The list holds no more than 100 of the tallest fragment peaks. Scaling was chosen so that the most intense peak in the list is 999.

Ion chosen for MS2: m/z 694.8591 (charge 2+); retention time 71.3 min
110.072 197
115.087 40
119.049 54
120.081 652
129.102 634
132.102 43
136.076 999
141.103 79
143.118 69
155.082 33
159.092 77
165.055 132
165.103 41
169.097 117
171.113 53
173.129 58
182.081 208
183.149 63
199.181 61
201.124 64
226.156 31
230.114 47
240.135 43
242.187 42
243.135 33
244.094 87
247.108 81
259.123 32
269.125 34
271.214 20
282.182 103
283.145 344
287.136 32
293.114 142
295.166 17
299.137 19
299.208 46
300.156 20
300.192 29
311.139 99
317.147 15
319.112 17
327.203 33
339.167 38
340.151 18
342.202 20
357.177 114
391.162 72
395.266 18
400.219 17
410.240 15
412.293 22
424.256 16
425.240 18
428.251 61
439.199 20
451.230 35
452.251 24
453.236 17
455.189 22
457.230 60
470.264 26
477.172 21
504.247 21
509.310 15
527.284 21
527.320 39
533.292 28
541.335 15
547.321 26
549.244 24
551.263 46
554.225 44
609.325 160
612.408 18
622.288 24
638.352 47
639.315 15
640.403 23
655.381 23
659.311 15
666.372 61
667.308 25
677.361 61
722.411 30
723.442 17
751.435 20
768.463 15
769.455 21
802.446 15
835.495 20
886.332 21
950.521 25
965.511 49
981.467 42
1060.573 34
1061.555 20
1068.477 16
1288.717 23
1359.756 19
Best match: YFQDLIKGIEY
Reliability: 99%
PTMs: none
Molecular formula: C67H97N13O19
Calculated mass: 1387.7024 Da
Mass error: +0.9 ppm
Bond coverage: 7 of 10
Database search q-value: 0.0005
Source protein: Calcium/calmodulin-dependent protein kinase kinase 2 (CAMKK2, Q96RR4)
Protein positions: 292-302
Taxon: Homo sapiens
Observed mass: 1387.704 Da
Fragment matches:
m/z 120.081: Imm-F
m/z 136.076: Imm-Y
m/z 143.118: int. GI-CO
m/z 171.113: int. GI
m/z 182.081: y1
m/z 242.187: int. IK
m/z 243.135: int. IE
m/z 244.094: int. QD
m/z 283.145: a2
m/z 293.114: y2-H2O
m/z 299.208: int. IKG
m/z 300.156: int. GIE
m/z 311.139: b2
m/z 342.202: int. DLI
m/z 357.177: int. QDL
m/z 391.162: int. FQD
m/z 412.293: int. LIKG
m/z 428.251: int. KGIE
m/z 439.199: b3
m/z 470.264: int. QDLI
m/z 504.247: int. FQDL
m/z 554.225: b4
m/z 609.325: y5
m/z 639.315: a5
m/z 667.308: b5
m/z 722.411: y6
m/z 835.495: y7
m/z 950.521: y8
m/z 965.511: b8

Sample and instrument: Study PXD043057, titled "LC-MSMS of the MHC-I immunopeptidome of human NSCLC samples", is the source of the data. The sample analysed here came from Homo sapiens. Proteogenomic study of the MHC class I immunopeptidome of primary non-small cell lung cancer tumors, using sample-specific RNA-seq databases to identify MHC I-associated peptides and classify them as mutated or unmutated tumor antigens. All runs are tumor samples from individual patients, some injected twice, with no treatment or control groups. Sample details: material: lung tumor tissue; clinical group: non-small cell lung carcinoma; extract: MHC class I immunoprecipitation (W6/32), eluted peptides. The peptides went into the measurement without being digested by a protease. Run on orbitrap.